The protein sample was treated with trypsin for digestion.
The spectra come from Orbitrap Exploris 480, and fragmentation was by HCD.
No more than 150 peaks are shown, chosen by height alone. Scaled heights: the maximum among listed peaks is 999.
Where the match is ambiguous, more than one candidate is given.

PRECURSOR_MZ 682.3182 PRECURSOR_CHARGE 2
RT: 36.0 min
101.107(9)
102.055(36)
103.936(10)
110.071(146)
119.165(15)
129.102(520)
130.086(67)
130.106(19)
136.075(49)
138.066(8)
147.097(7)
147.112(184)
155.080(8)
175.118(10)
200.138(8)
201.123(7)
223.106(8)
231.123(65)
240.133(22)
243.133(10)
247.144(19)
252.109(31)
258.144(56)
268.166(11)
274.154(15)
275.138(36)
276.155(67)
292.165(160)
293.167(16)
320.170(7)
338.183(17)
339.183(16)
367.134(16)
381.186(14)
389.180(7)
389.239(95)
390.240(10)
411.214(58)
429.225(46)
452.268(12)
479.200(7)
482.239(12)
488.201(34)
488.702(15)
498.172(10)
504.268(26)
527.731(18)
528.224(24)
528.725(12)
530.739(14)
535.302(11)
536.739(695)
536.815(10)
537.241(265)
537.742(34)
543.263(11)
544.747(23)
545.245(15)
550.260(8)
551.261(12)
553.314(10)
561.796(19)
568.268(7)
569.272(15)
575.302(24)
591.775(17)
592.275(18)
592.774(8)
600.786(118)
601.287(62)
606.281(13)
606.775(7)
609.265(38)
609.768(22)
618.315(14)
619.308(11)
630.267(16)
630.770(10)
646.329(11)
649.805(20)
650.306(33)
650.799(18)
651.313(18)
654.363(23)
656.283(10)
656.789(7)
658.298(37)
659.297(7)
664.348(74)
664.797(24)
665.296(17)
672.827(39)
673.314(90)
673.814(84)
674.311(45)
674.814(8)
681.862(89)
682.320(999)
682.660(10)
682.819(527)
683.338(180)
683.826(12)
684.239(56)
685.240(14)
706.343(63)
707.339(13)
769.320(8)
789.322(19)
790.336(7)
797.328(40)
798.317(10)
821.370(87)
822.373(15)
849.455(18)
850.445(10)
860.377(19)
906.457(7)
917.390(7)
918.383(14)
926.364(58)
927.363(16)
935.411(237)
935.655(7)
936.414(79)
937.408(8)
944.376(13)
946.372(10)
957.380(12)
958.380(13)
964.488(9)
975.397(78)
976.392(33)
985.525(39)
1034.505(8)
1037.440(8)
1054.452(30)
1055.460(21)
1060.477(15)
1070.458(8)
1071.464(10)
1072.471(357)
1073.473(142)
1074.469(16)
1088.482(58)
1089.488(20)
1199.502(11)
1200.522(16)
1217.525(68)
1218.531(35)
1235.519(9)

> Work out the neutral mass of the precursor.
That works out to 1362.622 Da: (m/z − 1.00728) × 2.

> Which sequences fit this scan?
YKHNDMADLEK - confident

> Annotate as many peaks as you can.
K immonium 101.107, E immonium 102.055, H immonium 110.071, y1-H2O 129.102, y1-NH3 130.086, y1-H2O M+1 130.106, Y immonium 136.075, y1 147.112, internal LE 243.133, internal HN 252.109, y2-H2O 258.144, b2-H2O 274.154, b2-NH3 275.138, y2 276.155, b2 292.165, b2 M+1 293.167, internal HND 367.134, y3 389.239, y3 M+1 390.240, b3-H2O 411.214, b3 429.225, b8-H2O 2+ 479.200, b8 2+ 488.201, b8 2+ M+1 488.702, internal HNDM 498.172, y4 504.268, y9-H2O 2+ 527.731, y9-NH3 2+ 528.224, y9-NH3 2+ M+1 528.725, y9 2+ 536.739, y9 2+ M+1 537.241, y9 2+ M+2 537.742, b4 543.263, b9 2+ 544.747, b9 2+ M+1 545.245, y5 575.302, y10-H2O 2+ 591.775, y10-NH3 2+ 592.275, y10-NH3 2+ M+1 592.774, y10 2+ 600.786, y10 2+ M+1 601.287, b10 2+ 609.265, b10 2+ M+1 609.768, b5 658.298, b5 M+1 659.297, precursor-H2O 2+ 673.314, precursor-H2O 2+ M+1 673.814, precursor-H2O 2+ M+2 674.311, precursor-H2O 2+ M+3 674.814, precursor 2+ 682.320, precursor 2+ M+1 682.819, y6 706.343, y6 M+1 707.339, y7 821.370, y7 M+1 822.373, b7 860.377, y8-NH3 918.383, y8 935.411, y8 M+1 936.414, b8-H2O 957.380, b8-NH3 958.380, b8 975.397, b8 M+1 976.392, y9-H2O 1054.452, y9-H2O M+1 1055.460, b9-NH3 1071.464, y9 1072.471, y9 M+1 1073.473, y9 M+2 1074.469, b9 1088.482, b9 M+1 1089.488, b10-H2O 1199.502, b10 1217.525, b10 M+1 1218.531

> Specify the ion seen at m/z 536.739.
For m/z 536.739, the assignment is y9 2+: the last 9 residues (HNDMADLEK), charge 2+.